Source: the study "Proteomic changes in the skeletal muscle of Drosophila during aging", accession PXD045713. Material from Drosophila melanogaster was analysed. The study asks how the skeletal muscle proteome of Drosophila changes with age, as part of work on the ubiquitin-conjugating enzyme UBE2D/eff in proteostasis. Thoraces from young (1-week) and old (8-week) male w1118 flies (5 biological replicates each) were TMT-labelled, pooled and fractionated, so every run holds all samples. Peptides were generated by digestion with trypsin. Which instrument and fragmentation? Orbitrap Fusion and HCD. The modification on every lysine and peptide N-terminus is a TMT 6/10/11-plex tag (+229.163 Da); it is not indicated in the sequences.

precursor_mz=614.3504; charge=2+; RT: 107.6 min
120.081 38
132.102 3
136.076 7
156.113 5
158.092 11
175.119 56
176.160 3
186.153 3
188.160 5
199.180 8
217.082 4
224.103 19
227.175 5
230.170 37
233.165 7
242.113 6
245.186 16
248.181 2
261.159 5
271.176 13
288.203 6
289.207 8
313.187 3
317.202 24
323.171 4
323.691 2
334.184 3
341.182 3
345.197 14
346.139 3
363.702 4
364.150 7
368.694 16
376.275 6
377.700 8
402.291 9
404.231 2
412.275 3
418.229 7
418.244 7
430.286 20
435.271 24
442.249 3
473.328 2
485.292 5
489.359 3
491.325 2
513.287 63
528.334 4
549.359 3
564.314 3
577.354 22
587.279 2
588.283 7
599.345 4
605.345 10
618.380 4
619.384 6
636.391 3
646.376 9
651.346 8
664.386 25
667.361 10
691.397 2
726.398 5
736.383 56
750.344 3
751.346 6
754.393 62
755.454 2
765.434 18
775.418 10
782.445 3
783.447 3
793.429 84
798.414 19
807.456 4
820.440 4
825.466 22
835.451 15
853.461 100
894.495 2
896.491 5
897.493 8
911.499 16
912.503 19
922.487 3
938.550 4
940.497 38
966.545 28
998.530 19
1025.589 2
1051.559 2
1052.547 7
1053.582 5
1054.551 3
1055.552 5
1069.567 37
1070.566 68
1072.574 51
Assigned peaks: 793.429 (b5); 175.119 (y1); 940.497 (b6); 120.081 (imm F); 230.170 (intact tag); 664.386 (b4); 317.202 (b1); 435.271 (y3); 577.354 (b3); 430.286 (b2); 798.414 (y6); 912.503 (a6); 765.434 (a5); 911.499 (y7); 271.176 (y2-NH3); 158.092 (y1-NH3); 605.345 (precursor-H2O++); 775.418 (b5-H2O); 402.291 (a2); 646.376 (b4-H2O); 289.207 (a1); 651.346 (y5); 418.244 (y3-NH3); 364.150 (int FSE); 288.203 (y2); 1053.582 (b7); 549.359 (a3); 636.391 (a4); 346.139 (int FSE-H2O); 922.487 (b6-H2O); 564.314 (y4); 412.275 (b2-H2O); 1025.589 (a7)
Top hit: SIFSEFLR
How sure: 99%
Molecular formula: C55[13C]4H91N12[15N]O15
Monoisotopic mass: 1226.6862 Da
Bond coverage: 7 of 7
Protein match: Conserved oligomeric Golgi complex subunit 8 (Cog8, Q9VKH0)
Protein positions: 86-93
Protein's organism: Drosophila melanogaster